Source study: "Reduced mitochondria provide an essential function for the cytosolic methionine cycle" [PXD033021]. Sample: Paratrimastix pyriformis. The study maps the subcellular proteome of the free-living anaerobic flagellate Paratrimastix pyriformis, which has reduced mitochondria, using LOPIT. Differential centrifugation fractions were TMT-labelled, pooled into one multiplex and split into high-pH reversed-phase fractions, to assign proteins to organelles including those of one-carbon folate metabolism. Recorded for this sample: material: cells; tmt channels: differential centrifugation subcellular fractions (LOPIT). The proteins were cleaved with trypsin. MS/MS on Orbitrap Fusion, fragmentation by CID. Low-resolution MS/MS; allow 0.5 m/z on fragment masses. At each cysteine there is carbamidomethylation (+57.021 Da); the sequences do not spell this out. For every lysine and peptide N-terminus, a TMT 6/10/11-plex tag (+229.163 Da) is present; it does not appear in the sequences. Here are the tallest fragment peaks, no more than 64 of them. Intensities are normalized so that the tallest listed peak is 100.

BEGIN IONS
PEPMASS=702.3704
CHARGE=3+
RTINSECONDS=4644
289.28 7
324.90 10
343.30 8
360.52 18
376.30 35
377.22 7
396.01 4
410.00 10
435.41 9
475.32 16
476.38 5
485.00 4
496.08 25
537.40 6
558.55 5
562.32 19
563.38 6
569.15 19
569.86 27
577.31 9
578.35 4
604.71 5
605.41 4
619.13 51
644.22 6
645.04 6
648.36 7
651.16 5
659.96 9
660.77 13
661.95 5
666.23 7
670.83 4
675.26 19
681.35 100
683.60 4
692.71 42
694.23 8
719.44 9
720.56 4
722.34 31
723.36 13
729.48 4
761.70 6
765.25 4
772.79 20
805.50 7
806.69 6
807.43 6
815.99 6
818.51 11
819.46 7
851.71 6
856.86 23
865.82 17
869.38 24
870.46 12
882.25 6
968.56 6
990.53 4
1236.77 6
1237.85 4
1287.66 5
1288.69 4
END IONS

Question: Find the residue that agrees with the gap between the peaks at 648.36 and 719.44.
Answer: The gap is 71.08, which matches alanine (A), residue mass 71.04.

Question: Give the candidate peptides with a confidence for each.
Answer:
* LPHAAVGDM(ox)VM(ox)CSVK 0.99

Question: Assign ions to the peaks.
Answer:
  289.28 b3++
  324.90 b4++
  343.30 b1
  360.52 b5++
  376.30 y1
  377.22 y1 isotope
  410.00 b6++
  435.41 y5++
  475.32 y2
  476.38 y2 isotope
  496.08 b8++
  562.32 y3
  563.38 y3 isotope
  569.15 b9++
  577.31 b3
  578.35 b3 isotope
  619.13 b10++
  644.22 y9++
  648.36 b4
  692.71 b11++
  694.23 y10++
  719.44 b5
  720.56 b5 isotope
  722.34 y4
  723.36 y4 isotope
  729.48 y11++
  772.79 b12++
  815.99 b13++
  818.51 b6
  819.46 b6 isotope
  856.86 b14-H2O++ or b14-NH3++
  865.82 b14++
  869.38 y5
  870.46 y5 isotope
  968.56 y6
  990.53 b8
  1287.66 y9
  1288.69 y9 isotope

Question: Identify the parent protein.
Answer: 60S ribosomal protein L23 (PAPYR_3987, A0ABQ8UN69), residues 434 to 448.

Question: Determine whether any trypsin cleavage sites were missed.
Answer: No, none.

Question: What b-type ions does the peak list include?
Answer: b1, b3, b4, b5, b6, b8, b9, b10, b11, b12, b13 and b14.